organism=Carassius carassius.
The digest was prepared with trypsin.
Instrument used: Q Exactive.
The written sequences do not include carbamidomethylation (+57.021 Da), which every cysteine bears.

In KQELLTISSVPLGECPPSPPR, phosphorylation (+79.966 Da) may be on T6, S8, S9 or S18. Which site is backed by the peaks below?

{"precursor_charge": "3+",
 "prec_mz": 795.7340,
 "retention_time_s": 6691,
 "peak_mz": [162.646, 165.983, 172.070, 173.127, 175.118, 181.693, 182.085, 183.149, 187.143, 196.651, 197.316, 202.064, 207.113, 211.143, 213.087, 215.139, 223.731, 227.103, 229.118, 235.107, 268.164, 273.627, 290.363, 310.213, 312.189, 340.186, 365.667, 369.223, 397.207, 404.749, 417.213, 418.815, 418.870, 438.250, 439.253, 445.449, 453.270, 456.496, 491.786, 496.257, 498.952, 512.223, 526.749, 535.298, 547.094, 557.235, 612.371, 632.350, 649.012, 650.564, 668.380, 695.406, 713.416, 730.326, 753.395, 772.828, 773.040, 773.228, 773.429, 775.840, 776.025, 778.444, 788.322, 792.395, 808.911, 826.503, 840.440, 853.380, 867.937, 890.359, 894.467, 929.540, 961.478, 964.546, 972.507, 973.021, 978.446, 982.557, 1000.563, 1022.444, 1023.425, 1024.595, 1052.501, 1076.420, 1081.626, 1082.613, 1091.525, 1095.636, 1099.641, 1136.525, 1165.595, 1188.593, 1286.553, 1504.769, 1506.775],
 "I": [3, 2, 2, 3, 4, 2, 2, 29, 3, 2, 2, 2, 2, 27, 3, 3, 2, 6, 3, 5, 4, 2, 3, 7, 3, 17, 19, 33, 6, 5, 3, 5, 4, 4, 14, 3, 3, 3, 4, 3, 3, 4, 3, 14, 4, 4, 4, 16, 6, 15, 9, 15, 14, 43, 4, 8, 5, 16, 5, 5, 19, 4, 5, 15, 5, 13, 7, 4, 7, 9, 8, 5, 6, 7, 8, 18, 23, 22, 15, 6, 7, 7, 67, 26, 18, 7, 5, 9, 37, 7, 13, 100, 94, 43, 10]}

Site: S18. Peptide: KQELLTISSVPLGECPPS[Phospho]PPR. When tested against y6 at 730.326, b10 at 1099.641 and y11 at 1286.553, the placement at S18 holds and the placement at S9 does not. Localization to S18 is in line with y6 at 730.326, b10 at 1099.641 and y11 at 1286.553; localization to S8 is not. When tested against y6 at 730.326, b10 at 1099.641 and y11 at 1286.553, the placement at S18 holds and the placement at T6 does not.

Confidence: almost certain
Identified fragments: 175.12 [y1], 183.15 [PL-CO internal], 187.14 [LT-CO internal], 211.14 [PL internal], 215.14 [LT internal], 268.16 [PLG internal], 310.21 [VPL internal], 365.67 [y6 2+], 369.22 [y3], 397.21 [PLGE internal], 404.75 [b7-H2O 2+], 535.30 [y5-H3PO4], 557.24 [PLGEC internal], 612.37 [b5], 632.35 [y6-H3PO4], 695.41 [b6-H2O], 713.42 [b6], 730.33 [y6], 826.50 [b7], 890.36 [y7], 978.45 [y9-H3PO4], 982.56 [b9-H2O], 1000.56 [b9], 1076.42 [y9], 1081.63 [b10-H2O], 1082.61 [b10-NH3], 1091.53 [y10-H3PO4], 1099.64 [b10], 1286.55 [y11]